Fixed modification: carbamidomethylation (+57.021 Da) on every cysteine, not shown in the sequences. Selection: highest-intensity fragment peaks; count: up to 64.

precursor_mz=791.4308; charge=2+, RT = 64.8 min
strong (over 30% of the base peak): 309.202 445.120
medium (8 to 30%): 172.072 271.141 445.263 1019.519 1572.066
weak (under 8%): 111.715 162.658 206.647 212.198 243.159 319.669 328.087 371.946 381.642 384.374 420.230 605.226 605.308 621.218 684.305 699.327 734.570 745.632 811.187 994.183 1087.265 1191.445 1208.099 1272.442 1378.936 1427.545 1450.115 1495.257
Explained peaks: b2 (172.072), b3 (271.141), y3 (309.202), y4-NH3 (420.230)
Putative IDs:
1. GNVEYWVALIQPGK(+8.01) [0.60]
2. anything else [0.40]

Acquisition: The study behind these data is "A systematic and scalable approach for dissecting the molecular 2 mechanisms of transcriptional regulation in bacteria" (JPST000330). The sample was taken from Escherichia coli. enzyme=trypsin. MS instrument: LTQ Orbitrap Elite | fragmentation: HCD.